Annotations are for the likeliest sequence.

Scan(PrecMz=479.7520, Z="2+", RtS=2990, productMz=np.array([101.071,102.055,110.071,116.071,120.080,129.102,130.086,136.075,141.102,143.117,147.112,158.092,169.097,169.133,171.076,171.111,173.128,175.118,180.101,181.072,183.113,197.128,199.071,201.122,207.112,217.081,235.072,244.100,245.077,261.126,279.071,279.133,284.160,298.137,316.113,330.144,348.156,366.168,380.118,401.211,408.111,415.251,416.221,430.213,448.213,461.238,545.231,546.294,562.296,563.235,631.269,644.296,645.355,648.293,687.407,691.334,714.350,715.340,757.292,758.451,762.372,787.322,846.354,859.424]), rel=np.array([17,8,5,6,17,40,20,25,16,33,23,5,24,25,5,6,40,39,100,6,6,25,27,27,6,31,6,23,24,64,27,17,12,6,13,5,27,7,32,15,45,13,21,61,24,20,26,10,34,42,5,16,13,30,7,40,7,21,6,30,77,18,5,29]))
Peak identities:
y1	175.118
y5	562.296
y6	691.334
y7	762.372
y8	859.424
y8²⁺	430.213
b2	197.128
y1-NH3	158.092
a2	169.133
int(PAE)	298.137
Q immonium	101.071
E immonium	102.055
Call: VPAETQTGR
Chance of being right: 0.99
Alternatives: none close
Modified residues: none | Monoisotopic mass: 957.4880 Da | Mass error: +1.6 ppm | Intensity explained: 25% | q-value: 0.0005 | Protein: Chaperone protein DnaJ (dnaJ, O34242) | Protein positions: 298-306 | Residues the ladder does not order: T5-G8

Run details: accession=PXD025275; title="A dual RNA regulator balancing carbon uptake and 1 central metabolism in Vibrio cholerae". The specimen is from Vibrio cholerae O1 biovar El Tor str. N16961. Sample conditions: material: cell lysate immunoprecipitate; genotype: wild type with SPA-tagged vcdP over-expression plasmid; treatment: anti-FLAG pull-down; medium: LB; time: mid-log phase. Proteins were subjected to digestion with trypsin. The instrument in this experiment was Q Exactive Plus; ions were fragmented by HCD.